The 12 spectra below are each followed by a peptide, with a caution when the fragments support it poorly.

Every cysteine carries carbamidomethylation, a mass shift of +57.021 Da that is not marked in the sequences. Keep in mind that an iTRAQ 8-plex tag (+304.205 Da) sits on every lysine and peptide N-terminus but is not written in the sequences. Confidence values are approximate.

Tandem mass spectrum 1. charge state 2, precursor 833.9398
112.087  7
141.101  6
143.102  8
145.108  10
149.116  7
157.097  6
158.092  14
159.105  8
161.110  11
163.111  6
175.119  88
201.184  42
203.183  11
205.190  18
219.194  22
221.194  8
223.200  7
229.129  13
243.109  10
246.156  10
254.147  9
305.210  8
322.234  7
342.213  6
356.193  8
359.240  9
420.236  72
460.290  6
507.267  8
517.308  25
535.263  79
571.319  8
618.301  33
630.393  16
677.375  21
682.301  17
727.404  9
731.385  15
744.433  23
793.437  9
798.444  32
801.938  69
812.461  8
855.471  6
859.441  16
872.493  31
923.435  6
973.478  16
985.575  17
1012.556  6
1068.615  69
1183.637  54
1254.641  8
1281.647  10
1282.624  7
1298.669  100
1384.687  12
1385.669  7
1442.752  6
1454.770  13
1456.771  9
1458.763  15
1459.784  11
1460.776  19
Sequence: DDM[Oxidation]IQNLGTIAR - very high
Measured neutral mass: 1665.865 Da | Order not shown by the fragments: none
Peak labels: y1+ (175.119) | b2+ (535.263) | b1+ (420.236) | y10-CH4SO+ (1068.615) | parent-CH4SO++ (801.938) | y11-CH4SO+ (1183.637) | b3-CH4SO+ (618.301) | y8+ (872.493) | y5+ (517.308) | y7+ (744.433) | y9+ (985.575) | b3+ (682.301) | b5-CH4SO+ (859.441) | y6+ (630.393) | b4-CH4SO+ (731.385) | y1-NH3+ (158.092) | y2-NH3+ (229.129) | y2+ (246.156) | y7-NH3+ (727.404) | y3+ (359.240) | cleaved tag (305.210) | internal-IQN (356.193) | a2+ (507.267) | R-NH3 immonium (112.087) | b5+ (923.435) | y3-NH3+ (342.213) | y8-NH3+ (855.471) | y4+ (460.290)

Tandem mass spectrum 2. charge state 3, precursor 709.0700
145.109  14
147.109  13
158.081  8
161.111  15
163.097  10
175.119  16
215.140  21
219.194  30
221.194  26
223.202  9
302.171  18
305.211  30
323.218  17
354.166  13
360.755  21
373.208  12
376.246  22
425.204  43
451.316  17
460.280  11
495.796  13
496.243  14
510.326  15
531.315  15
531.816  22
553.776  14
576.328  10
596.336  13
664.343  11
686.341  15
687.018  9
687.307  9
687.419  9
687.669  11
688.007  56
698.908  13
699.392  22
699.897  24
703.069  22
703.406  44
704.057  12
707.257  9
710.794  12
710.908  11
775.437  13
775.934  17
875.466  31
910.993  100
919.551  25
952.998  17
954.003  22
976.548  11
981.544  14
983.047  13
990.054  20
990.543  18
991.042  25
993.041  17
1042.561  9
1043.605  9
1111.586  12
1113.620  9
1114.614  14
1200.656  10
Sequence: AAEHYTEIADIKR - high
Measured neutral mass: 2124.188 Da | Order not shown by the fragments: A2-E3, H4-E7, I8-D10, I11-K12
Peak labels: parent-H2O+++ iso1 (703.406) | y12++ (875.466) | cleaved tag (305.211) | b1+ (376.246) | parent-H2O+++ (703.069) | y3++ (360.755) | y10++ iso1 (775.934) | y1+ (175.119) | y6++ (510.326) | b7++ (553.776) | y10++ (775.437) | b3+ (576.328)

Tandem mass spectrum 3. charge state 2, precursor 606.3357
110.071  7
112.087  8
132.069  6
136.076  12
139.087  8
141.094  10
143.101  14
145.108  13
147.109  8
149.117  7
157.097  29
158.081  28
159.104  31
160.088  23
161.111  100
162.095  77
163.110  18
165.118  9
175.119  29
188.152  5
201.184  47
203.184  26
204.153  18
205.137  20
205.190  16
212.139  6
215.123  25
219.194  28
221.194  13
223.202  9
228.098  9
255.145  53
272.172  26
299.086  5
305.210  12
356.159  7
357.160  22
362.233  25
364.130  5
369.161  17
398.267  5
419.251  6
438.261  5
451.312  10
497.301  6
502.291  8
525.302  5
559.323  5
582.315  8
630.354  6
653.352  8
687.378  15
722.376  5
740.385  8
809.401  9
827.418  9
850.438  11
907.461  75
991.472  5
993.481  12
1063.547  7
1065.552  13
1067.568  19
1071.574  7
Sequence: GYGASSLPR - very high
Measured neutral mass: 1210.657 Da | Order not shown by the fragments: none
Peak labels: y2-NH3+ (255.145) | y1+ (175.119) | y2+ (272.172) | b1+ (362.233) | y7+ (687.378) | cleaved tag (305.210) | Y immonium (136.076) | y8+ (850.438) | b6+ (827.418) | b6-H2O+ (809.401) | b3+ (582.315) | b5+ (740.385) | R-NH3 immonium (112.087) | b4+ (653.352) | a2+ (497.301) | y6+ (630.354) | y5+ (559.323) | b5-H2O+ (722.376) | b2+ (525.302)

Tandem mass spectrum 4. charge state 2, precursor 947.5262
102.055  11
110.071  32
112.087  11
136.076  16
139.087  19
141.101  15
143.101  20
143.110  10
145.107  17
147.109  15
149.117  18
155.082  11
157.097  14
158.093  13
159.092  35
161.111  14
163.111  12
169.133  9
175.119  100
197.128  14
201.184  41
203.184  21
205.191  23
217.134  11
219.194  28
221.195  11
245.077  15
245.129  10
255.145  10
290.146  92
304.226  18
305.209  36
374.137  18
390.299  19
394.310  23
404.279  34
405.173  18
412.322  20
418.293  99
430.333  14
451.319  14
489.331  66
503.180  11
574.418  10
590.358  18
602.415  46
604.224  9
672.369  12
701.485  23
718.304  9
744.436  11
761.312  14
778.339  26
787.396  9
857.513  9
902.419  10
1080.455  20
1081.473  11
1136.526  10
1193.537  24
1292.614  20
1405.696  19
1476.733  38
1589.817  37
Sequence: LALVLSNTPFEDDR - high
Measured neutral mass: 1893.038 Da | Order not shown by the fragments: S6-T8, P9-E11
Peak labels: y1+ (175.119) | b1+ (418.293) | y2+ (290.146) | b2+ (489.331) | b3+ (602.415) | y13+ (1476.733) | y6+ (778.339) | y10+ (1193.537) | b4+ (701.485) | y9+ (1080.455) | y11+ (1292.614) | a1+ (390.299) | y12+ (1405.696) | y3+ (405.173) | internal-ED (245.077) | y6-NH3+ (761.312) | y1-NH3+ (158.093) | internal-PF-CO (217.134) | E immonium (102.055) | R-NH3 immonium (112.087) | a3+ (574.418) | internal-PF (245.129) | internal-PFEDD (604.224)

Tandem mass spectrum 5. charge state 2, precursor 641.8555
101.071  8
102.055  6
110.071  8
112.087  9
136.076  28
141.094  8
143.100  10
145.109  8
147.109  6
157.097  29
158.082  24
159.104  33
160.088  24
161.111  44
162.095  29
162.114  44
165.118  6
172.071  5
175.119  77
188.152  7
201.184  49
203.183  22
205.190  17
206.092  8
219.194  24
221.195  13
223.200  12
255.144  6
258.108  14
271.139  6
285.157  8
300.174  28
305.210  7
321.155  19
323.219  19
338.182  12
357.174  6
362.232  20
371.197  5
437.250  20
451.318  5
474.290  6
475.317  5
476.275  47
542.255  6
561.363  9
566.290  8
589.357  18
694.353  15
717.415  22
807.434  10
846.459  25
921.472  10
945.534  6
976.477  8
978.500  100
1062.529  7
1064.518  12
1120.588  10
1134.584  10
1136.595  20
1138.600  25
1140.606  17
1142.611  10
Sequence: GNIQEVYR - very high
Measured neutral mass: 1281.696 Da | Order not shown by the fragments: none
Peak labels: y1+ (175.119) | b2+ (476.275) | Y immonium (136.076) | b5+ (846.459) | b4+ (717.415) | b1+ (362.232) | y3+ (437.250) | y2-NH3+ (321.155) | b3+ (589.357) | y5+ (694.353) | y2+ (338.182) | y7+ (921.472) | y6+ (807.434) | a3+ (561.363) | R-NH3 immonium (112.087) | y4+ (566.290) | Q immonium (101.071) | cleaved tag (305.210) | E immonium (102.055) | b6+ (945.534) | internal-QEV (357.174)

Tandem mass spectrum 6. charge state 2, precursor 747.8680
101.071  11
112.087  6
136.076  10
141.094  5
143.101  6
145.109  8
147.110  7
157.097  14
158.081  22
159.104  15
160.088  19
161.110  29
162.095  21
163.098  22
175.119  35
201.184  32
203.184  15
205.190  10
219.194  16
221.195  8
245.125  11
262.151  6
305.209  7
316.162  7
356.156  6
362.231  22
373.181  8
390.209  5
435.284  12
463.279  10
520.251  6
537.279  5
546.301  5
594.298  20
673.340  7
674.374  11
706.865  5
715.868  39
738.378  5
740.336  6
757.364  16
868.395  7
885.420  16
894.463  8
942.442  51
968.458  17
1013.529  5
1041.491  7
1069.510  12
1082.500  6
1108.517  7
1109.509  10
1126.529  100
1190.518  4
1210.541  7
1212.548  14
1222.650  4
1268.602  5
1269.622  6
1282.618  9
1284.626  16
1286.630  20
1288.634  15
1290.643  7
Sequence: GTM[Oxidation]QYGFQSR - very high
Measured neutral mass: 1493.721 Da | Order not shown by the fragments: none
Peak labels: parent-CH4SO++ (715.868) | y1+ (175.119) | b1+ (362.231) | y5+ (594.298) | y8-CH4SO+ (968.458) | y7+ (885.420) | y6+ (757.364) | a2+ (435.284) | y9-CH4SO+ (1069.510) | b4-CH4SO+ (674.374) | Q immonium (101.071) | y2-NH3+ (245.125) | b2+ (463.279) | Y immonium (136.076) | b6-CH4SO+ (894.463) | y3-NH3+ (373.181) | y7-NH3+ (868.395) | y2+ (262.151) | R-NH3 immonium (112.087) | y6-NH3+ (740.336) | y4-NH3+ (520.251) | y3+ (390.209) | y4+ (537.279) | b4+ (738.378)

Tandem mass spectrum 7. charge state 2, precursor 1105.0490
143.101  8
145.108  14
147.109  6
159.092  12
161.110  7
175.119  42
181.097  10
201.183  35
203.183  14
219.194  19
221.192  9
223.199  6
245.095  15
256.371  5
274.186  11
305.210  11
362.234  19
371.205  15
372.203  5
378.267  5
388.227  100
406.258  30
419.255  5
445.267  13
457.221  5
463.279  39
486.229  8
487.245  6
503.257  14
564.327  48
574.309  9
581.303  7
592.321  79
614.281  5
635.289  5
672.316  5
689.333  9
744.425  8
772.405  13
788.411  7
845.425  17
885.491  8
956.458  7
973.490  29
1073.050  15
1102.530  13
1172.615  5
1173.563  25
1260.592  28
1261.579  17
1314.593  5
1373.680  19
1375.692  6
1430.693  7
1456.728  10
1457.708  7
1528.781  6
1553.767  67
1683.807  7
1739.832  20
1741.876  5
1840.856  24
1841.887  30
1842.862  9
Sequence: TGEPM[Oxidation]LSAEQGVWDNVR - very high
Measured neutral mass: 2208.083 Da | Order not shown by the fragments: P4-M5
Peak labels: y3+ (388.227) | b3+ (592.321) | y14-CH4SO+ (1553.767) | a3+ (564.327) | y1+ (175.119) | b2+ (463.279) | b1+ (406.258) | y8+ (973.490) | y11+ (1260.592) | y10+ (1173.563) | y16-CH4SO+ (1739.832) | y12+ (1373.680) | y7+ (845.425) | parent-CH4SO++ (1073.050) | internal-PM[Oxidation] (245.095) | y3-NH3+ (371.205) | y4+ (503.257) | b2-H2O+ (445.267) | y9+ (1102.530) | W immonium (159.092) | y2+ (274.186) | cleaved tag (305.210) | b3-H2O+ (574.309) | y5+ (689.333) | y4-NH3+ (486.229) | b6-CH4SO+ (885.491) | y6+ (788.411) | y8-NH3+ (956.458) | y8++ (487.245) | b9-CH4SO+ (1172.615) | y5-NH3+ (672.316) | a1+ (378.267)

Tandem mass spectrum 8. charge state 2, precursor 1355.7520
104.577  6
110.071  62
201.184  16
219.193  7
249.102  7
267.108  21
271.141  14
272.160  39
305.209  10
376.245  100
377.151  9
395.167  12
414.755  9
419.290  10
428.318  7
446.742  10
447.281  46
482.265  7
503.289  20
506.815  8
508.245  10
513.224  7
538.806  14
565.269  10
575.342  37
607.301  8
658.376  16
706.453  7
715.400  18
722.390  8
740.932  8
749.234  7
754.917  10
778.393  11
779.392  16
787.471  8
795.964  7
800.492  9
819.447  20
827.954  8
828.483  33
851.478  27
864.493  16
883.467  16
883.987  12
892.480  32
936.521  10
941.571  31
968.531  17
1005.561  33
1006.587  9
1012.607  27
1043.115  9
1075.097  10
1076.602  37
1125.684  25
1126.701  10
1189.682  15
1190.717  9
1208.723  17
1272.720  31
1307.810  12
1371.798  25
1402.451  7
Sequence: AAQM[Oxidation]GILALM[Oxidation]VHEQLGVNILPGV - high
Measured neutral mass: 2709.489 Da | Order not shown by the fragments: M10-L20, P21-V23
Peak labels: b1+ (376.245) | H immonium (110.071) | b2+ (447.281) | y3+ (272.160) | b3+ (575.342) | b8+ (1076.602) | b6-CH4SO+ (828.483) | b7+ (1005.561) | b6+ (892.480) | b10-CH4SO+ (1272.720) | b7-CH4SO+ (941.571) | b8-CH4SO+ (1012.607) | b9-CH4SO+ (1125.684) | b5-CH4SO+ (715.400) | b4-CH4SO+ (658.376) | b5+ (779.392) | b9+ (1189.682) | internal-HEQ (395.167) | cleaved tag (305.209) | internal-HEQL (508.245) | a2+ (419.290) | internal-HEQ-H2O (377.151) | b4+ (722.390)

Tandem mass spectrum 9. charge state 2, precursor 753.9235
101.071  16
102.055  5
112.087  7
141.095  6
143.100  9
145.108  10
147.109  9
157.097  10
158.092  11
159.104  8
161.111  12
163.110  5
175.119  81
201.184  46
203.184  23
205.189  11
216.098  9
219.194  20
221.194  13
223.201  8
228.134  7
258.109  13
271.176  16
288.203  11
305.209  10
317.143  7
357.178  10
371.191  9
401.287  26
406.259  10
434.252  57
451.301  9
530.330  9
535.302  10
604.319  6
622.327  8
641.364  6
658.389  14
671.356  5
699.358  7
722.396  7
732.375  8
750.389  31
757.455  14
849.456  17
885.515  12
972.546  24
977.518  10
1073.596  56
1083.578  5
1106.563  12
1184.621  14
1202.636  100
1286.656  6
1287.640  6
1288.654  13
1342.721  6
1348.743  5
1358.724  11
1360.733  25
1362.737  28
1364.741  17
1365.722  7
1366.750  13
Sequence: ETSQVQEILR - very high
Measured neutral mass: 1505.832 Da | Order not shown by the fragments: none
Peak labels: y1+ (175.119) | b1+ (434.252) | y9+ (1073.596) | b4+ (750.389) | y3+ (401.287) | y8+ (972.546) | b5+ (849.456) | y2-NH3+ (271.176) | Q immonium (101.071) | y5+ (658.389) | y6+ (757.455) | internal-QE (258.109) | y7+ (885.515) | b7+ (1106.563) | y1-NH3+ (158.092) | y2+ (288.203) | b6+ (977.518) | a1+ (406.259) | internal-VQE (357.178) | b2+ (535.302) | internal-QEI (371.191) | internal-SQ (216.098) | y4+ (530.330) | b4-H2O+ (732.375) | a4+ (722.396) | internal-QV (228.134) | R-NH3 immonium (112.087) | internal-TSQ (317.143) | b3-H2O+ (604.319) | y5-NH3+ (641.364) | E immonium (102.055)

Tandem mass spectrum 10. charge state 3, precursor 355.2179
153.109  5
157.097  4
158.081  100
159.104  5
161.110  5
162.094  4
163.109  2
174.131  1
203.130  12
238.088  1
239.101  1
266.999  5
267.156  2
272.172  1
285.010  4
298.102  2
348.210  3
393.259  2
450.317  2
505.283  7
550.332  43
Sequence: VSTTVPR - low
Measured neutral mass: 1062.632 Da
Peak labels: y2+ (272.172)

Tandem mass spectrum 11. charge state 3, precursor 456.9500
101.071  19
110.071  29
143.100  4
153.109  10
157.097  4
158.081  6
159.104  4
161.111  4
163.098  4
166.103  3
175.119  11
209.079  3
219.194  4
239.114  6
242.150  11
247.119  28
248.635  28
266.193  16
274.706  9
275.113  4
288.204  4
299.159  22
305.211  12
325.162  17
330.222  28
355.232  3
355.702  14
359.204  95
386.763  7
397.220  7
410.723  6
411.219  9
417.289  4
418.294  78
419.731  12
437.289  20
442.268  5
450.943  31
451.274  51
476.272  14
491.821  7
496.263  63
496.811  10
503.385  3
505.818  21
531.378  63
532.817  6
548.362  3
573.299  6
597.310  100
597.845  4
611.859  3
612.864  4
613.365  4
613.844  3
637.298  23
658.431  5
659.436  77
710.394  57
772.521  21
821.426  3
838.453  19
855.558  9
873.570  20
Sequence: LLQITHPSR - very high
Measured neutral mass: 1367.828 Da | Order not shown by the fragments: P7-S8
Peak labels: y5+ (597.310) | y3+ (359.204) | b1+ (418.294) | b3+ (659.436) | b2+ (531.378) | y4+ (496.263) | y6+ (710.394) | parent-NH3+++ (451.274) | parent-H2O+++ (450.943) | H immonium (110.071) | y4++ (248.635) | y5++ (299.159) | b4+ (772.521) | b6++ (505.818) | b5+ (873.570) | Q immonium (101.071) | y7+ (838.453) | y6++ (355.702) | y8++ (476.272) | cleaved tag (305.211) | y7++ (419.731) | internal-LQ (242.150) | y1+ (175.119) | b6-H2O++ (496.811) | y7-NH3++ (411.219) | b5-H2O+ (855.558) | y7-H2O++ (410.723) | internal-TH (239.114) | y7-NH3+ (821.426) | a2+ (503.385) | internal-LQI (355.232)

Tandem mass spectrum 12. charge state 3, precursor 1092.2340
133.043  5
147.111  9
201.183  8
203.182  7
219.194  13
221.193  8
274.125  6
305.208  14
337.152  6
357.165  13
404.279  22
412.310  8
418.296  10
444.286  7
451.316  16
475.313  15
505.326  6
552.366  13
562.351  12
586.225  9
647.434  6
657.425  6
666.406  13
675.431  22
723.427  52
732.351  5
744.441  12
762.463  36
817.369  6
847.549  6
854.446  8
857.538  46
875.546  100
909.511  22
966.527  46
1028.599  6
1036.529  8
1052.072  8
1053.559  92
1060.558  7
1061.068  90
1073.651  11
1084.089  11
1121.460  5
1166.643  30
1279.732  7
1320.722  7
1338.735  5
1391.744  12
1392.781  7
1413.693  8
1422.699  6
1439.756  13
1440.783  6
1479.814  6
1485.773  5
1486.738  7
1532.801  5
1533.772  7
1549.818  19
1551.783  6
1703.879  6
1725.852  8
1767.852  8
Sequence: VASISLPTSCASAGTQCLISGWGNTK - very high
Measured neutral mass: 3273.680 Da | Order not shown by the fragments: P7-T8, S9-A11, S12-A13, G14-Q16
Peak labels: b6+ (875.546) | y7+ (1053.559) | y4+ (723.427) | y6+ (966.527) | b6-H2O+ (857.538) | b5+ (762.463) | y8+ (1166.643) | b1+ (404.279) | b4+ (675.431) | y5+ (909.511) | b13+ (1549.818) | y1+ (451.316) | b2+ (475.313) | y2+ (552.366) | y3+ (666.406) | y10+ (1439.756) | b11+ (1391.744) | b3+ (562.351) | b8+ (1073.651) | y7-NH3+ (1036.529) | y13-H2O++ (854.446) | y9+ (1279.732) | b4-H2O+ (657.425) | a6+ (847.549) | a4+ (647.434) | C(cam) immonium (133.043)

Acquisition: Biological source: Phaeodactylum tricornutum. Digestion enzyme: trypsin. The mass spectrometer used for acquisition was LTQ Orbitrap Velos.